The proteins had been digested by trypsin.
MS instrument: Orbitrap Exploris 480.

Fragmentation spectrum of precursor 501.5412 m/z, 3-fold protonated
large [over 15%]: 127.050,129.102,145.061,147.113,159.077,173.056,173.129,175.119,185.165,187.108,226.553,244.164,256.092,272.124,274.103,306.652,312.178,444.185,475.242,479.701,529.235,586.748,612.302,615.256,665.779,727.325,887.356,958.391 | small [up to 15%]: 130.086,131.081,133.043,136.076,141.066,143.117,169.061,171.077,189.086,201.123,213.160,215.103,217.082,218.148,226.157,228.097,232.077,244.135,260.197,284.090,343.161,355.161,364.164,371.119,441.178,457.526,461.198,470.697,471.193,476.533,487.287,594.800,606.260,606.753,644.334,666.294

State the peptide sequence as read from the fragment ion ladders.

Since the precursor at m/z 501.5412 has charge 3+, its neutral mass is 1501.602 Da.

We read the y series from the C-terminus, starting from water plus a proton (19.018):
y1 175.119: +156.101 = R
y2 312.178: +137.059 = H
y3 475.242: +163.064 = Y
y4 612.302: +137.060 = H
y5 727.325: +115.023 = D
y6 887.356: +160.031 = C(+57.02)
y7 958.391: +71.035 = A
Remaining mass between the last y ion and MH+: 544.22 = a stretch of undetermined residues

Here is the b series, read from the N-terminus and starting from a proton (1.007):
b2 173.056: +172.049 = a gap, perhaps D + G
b3 274.103: +101.047 = T

From b 274.103, y 958.391 and the neutral mass: 271.12 = a gap, perhaps D + R

What the steps support is [gap 172.049]T[gap 271.12]AC[+57.0215]DHYHR; they leave the rest open.

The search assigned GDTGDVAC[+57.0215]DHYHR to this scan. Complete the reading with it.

GD accounts for the 172.049 gap (calc. 172.048).
GDV accounts for the 271.12 gap (calc. 271.117).
Whole peptide: calculated 1501.600 Da, measured 1501.602.

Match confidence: almost certain
Marked peaks: 175.119: y1 | 312.178: y2 | 475.242: y3 | 612.302: y4 | 306.652: y4 2+ | 727.325: y5 | 364.164: y5 2+ | 887.356: y6 | 444.185: y6 2+ | 958.391: y7 | 479.701: y7 2+ | 529.235: y8 2+ | 586.748: y9 2+ | 615.256: y10 2+ | 665.779: y11 2+ | 173.056: b2 | 274.103: b3 | 355.161: y5-H2O 2+ | 470.697: y7-H2O 2+ | 471.193: y7-NH3 2+ | 606.260: y10-H2O 2+ | 606.753: y10-NH3 2+ | 256.092: b3-H2O | 145.061: a2 | 131.081: internal TG-CO | 141.066: internal TG-H2O | 159.077: internal TG | 187.108: internal DV-CO | 189.086: internal DT-CO | 215.103: internal DV | 217.082: internal DT | 232.077: internal AC[+57.0215] | 272.124: internal GDV | 343.161: internal GDVA | 133.043: immonium C(cam) | 136.076: immonium Y